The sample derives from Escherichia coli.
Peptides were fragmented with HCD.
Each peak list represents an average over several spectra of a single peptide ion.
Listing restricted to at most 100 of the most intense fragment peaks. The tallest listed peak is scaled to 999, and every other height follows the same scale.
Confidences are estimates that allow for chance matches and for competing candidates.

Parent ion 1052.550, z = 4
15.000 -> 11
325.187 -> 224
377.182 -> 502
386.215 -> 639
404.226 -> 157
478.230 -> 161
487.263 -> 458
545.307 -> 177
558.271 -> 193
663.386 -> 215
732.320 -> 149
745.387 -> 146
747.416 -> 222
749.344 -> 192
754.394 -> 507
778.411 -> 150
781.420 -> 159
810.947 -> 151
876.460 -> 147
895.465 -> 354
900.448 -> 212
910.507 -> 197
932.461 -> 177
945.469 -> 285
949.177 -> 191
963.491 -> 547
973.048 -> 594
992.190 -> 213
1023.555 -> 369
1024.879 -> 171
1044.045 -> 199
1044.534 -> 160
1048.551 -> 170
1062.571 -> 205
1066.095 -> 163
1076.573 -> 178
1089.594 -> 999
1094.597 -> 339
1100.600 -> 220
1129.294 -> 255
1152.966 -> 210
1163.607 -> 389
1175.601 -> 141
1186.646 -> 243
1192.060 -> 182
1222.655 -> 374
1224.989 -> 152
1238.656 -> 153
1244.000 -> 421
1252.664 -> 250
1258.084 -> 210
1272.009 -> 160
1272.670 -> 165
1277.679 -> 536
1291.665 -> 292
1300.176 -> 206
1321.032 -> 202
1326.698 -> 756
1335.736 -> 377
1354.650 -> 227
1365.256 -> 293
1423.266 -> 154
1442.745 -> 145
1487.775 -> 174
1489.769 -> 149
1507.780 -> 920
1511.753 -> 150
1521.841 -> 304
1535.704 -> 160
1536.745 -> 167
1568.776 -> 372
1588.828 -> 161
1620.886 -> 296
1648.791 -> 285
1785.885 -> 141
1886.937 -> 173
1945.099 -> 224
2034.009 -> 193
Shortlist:
* TQFTGDTASLLVEN[+0.9840]GRGNTLWPQVVSVLQAKNYTITQR - 0.90
* TQFTGDTASLLVENGRGN[+0.9840]TLWPQVVSVLQAKNYTITQR - 0.05
Same sequence; the site is what is uncertain.
Modified residues: deamidation on N14
Elemental formula: C185H296N52O60
Monoisotopic mass: 4206.1709 Da
Explained intensity: 44%
Bond coverage: 22 of 37
Residues the ladder does not order: T1-Q2, S9-L10, V12-N14, R16-L20, P22-V24, S26-V27, Y33-I35, T36-R38
Explained peaks (best match): 325.187 (int. PQV), 377.182 (b(3)), 386.215 (y(3)-H2O), 404.226 (y(3)), 478.230 (b(4)), 781.420 (y(6)), 810.947 (y(14)²⁺), 895.465 (y(7)), 910.507 (y(24)³⁺), 973.048 (y(17)²⁺), 1023.555 (y(8)), 1024.879 (y(27)³⁺), 1062.571 (y(28)³⁺), 1066.095 (y(18)²⁺), 1076.573 (y(9)-H2O), 1094.597 (y(9)), 1129.294 (y(30)³⁺), 1152.966 (y(31)³⁺), 1186.646 (y(32)³⁺), 1222.655 (y(10)), 1224.989 (y(33)³⁺), 1244.000 (y(34)³⁺), 1277.679 (y(35)³⁺), 1326.698 (y(36)³⁺), 1335.736 (y(11)), 1365.256 (y(24)²⁺), 1521.841 (y(13)), 1535.704 (b(15)), 1620.886 (y(14)), 1945.099 (y(17))